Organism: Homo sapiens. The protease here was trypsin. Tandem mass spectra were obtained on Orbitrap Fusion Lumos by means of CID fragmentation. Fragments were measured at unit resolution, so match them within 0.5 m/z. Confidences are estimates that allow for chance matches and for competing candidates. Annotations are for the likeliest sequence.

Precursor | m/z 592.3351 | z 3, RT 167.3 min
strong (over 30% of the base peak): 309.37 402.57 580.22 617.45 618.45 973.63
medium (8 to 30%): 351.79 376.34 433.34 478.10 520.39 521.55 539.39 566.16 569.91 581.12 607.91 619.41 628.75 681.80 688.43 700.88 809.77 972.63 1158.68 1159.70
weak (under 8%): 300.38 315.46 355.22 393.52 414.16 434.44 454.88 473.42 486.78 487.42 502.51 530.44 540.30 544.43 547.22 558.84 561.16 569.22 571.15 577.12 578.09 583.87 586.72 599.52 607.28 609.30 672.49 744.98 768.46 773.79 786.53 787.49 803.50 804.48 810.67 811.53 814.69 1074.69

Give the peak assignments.
b8²⁺ (580.22), y4 (617.45), y4²⁺ (309.37), y5²⁺ (402.57), b7 (972.63), b7-H2O²⁺ (478.10), y3 (520.39), b8 (1158.68), y2 (433.34), y1 (376.34), b9²⁺ (628.75), y4-H2O (599.52), y5 (803.50), b6-H2O (768.46), y2 13C (434.44)

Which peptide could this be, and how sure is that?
{"[TMT6plex]-LPTSASWWPSGK[TMT6plex]": "99%"}

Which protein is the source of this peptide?
GRIP and coiled-coil domain-containing protein 1 (GCC1, Q96CN9), residues 763 to 774.

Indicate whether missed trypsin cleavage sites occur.
Count: 0.

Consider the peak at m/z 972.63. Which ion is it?
m/z 972.63 is b7: the first 7 residues (LPTSASW), charge 1+.

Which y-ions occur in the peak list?
y1, y2, y3, y4 and y5.